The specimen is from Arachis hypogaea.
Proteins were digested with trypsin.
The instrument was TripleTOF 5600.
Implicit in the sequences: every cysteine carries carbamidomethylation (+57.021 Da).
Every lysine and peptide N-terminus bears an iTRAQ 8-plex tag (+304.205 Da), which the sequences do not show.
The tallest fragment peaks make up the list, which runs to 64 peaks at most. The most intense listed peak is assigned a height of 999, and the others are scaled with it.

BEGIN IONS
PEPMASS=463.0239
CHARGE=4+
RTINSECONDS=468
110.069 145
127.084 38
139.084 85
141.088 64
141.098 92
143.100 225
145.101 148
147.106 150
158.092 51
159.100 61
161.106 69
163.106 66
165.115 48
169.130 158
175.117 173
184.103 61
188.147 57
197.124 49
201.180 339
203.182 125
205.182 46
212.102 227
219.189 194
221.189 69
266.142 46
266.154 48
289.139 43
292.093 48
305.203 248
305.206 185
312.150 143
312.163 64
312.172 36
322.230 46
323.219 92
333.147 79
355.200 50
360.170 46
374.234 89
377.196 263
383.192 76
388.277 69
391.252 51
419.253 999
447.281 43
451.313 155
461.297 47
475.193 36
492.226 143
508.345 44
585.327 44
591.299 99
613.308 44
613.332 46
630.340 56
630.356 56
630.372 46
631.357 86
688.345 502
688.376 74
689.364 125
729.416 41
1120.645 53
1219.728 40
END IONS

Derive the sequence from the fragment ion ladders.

The neutral mass of the precursor (m/z 463.0239, 4+) is 1848.066 Da.

y ions: C-terminus first, starting mass water plus a proton (19.018):
y1 175.117: +156.099 = R
y3 377.196: +202.079 = maybe A + M, or T + T; order not shown
y4 492.226: +115.030 = D
y5 591.299: +99.073 = V
y6 688.345: +97.046 = P
y7 1120.645: +432.300 = K(+304.21)
y8 1219.728: +99.083 = V
From the final y ion to the whole peptide (MH+): 629.35 = a gap, left open

b ladder from the N-terminus, baseline proton = 1.007:
b1 419.253: +418.246 = N with the terminal +304.21
b3 630.356: +211.103 = maybe N + P; order not shown
b4 729.416: +99.060 = V

What the steps support is N<gap 211.103>VKPVD<gap 202.079>R; they leave the rest open.

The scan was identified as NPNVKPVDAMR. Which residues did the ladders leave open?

Gap 211.103 -> PN (211.096)
Gap 202.079 -> AM (202.078)
Peptide mass: 1848.050 Da (calculated).

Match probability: 99%
Fragment ions:
175.12 → y1
377.20 → y3
492.23 → y4
591.30 → y5
688.35 → y6
1120.65 → y7
1219.73 → y8
419.25 → b1
630.36 → b3
729.42 → b4
158.09 → y1-NH3
360.17 → y3-NH3
475.19 → y4-NH3
613.33 → b3-NH3
383.19 → internal-PVDA